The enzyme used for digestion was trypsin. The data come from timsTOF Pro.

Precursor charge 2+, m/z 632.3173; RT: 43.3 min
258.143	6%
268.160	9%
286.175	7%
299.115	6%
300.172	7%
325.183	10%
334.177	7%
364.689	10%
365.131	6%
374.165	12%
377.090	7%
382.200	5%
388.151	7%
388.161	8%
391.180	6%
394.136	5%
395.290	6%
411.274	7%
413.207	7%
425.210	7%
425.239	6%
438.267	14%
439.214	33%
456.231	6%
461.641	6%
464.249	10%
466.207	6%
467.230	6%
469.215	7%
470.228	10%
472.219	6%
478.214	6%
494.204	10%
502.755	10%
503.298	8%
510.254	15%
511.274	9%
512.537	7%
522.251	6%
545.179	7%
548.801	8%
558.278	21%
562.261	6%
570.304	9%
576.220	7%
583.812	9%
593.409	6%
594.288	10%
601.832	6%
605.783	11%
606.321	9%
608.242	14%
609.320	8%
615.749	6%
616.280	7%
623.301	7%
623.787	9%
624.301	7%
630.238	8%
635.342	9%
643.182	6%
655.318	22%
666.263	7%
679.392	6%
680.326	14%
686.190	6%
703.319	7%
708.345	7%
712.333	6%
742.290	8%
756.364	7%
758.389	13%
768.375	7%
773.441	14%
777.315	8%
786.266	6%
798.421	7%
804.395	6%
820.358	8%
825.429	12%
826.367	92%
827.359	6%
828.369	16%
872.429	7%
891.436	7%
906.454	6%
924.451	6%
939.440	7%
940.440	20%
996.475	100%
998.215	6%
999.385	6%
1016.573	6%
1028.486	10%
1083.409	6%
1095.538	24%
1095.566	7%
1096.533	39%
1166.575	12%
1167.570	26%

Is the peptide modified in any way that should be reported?
Yes, the following: carbamidomethylation on C7.

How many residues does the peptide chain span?
Peptide length = 12 residues.

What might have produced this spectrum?
PAVGIGC(+57.02)VAYEK
Assignment confidence: confident, 99%

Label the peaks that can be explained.
y(3) (439.214) | y(4) (510.254) | y(5) (609.320) | y(7) (826.367) | y(8) (939.440) | y(8)^2 (470.228) | y(9) (996.475) | y(10) (1095.538) | y(11) (1166.575) | b(3) (268.160) | b(4) (325.183) | b(5) (438.267) | b(7) (655.318) | b(9) (825.429) | y(2)-H2O (258.143) | p-H2O^2 (623.301) | int GIGC(+57.02) (388.161) | int C(+57.02)VAY (494.204)

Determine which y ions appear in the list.
y3, y4, y5, y7, y8, y9, y10 and y11.